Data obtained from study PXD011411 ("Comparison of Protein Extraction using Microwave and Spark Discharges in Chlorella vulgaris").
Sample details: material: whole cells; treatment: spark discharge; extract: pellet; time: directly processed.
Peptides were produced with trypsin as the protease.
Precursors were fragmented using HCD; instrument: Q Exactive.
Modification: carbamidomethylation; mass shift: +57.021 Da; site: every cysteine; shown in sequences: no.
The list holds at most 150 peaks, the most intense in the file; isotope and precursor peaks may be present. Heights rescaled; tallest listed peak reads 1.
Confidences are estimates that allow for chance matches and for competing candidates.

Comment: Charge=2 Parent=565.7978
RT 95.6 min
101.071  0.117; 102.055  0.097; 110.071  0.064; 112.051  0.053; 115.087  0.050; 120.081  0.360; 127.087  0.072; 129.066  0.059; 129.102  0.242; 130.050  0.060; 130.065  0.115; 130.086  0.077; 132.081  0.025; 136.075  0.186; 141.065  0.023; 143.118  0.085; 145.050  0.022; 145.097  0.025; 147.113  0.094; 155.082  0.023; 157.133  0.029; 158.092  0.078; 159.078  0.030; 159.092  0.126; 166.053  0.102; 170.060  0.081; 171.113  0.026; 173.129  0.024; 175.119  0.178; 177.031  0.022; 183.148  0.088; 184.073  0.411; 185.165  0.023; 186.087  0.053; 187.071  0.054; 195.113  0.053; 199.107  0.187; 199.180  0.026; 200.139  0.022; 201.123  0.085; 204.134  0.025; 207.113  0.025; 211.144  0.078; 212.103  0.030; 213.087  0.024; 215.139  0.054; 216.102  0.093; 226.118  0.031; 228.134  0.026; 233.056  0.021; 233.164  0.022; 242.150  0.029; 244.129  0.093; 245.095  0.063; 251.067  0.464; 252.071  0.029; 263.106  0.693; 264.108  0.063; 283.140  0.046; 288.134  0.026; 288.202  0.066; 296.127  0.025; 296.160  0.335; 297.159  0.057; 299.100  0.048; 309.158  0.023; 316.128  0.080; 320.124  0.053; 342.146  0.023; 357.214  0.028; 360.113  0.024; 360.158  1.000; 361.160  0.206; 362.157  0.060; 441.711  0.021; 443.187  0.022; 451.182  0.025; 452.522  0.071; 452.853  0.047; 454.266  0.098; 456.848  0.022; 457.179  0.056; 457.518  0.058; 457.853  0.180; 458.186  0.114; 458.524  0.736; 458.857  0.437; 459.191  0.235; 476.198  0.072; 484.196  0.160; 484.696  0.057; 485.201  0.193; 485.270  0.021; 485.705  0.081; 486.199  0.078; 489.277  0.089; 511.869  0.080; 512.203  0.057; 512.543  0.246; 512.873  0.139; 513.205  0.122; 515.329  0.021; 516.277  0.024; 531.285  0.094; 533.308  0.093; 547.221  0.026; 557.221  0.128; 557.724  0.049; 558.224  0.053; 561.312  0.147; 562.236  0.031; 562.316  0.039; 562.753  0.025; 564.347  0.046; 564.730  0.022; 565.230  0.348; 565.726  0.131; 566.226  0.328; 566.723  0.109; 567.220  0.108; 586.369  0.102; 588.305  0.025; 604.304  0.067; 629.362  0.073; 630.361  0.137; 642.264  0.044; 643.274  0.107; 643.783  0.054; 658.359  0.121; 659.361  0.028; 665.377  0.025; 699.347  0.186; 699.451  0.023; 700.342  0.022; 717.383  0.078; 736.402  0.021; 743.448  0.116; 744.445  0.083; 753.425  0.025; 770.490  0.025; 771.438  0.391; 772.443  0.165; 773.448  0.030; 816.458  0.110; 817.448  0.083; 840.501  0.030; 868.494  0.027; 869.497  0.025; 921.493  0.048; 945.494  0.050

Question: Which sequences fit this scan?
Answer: KDGFLPLPPM[Oxidation]
Est. probability: 99%

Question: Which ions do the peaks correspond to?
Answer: {"166.053": "y(1)", "263.106": "y(2)", "360.158": "y(3)", "244.129": "b(2)", "658.359": "b(6)", "771.438": "b(7)", "868.494": "b(8)", "102.055": "y(1)-64", "199.107": "y(2)-64", "245.095": "y(2)-18", "296.160": "y(3)-64", "342.146": "y(3)-18", "226.118": "b(2)-18", "283.140": "b(3)-18", "753.425": "b(7)-18", "630.361": "a(6)", "743.448": "a(7)", "840.501": "a(8)", "320.124": "internal DGF", "120.081": "imm. F", "264.108": "y(2) M+1", "361.160": "y(3) M+1", "659.361": "b(6) M+1", "744.445": "a(7) M+1", "772.443": "b(7) M+1", "773.448": "b(7) M+2", "869.497": "b(8) M+1"}

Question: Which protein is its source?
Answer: Histone H2A (D9Q98_005765, A0A9D4TMV8), residues 197 to 206.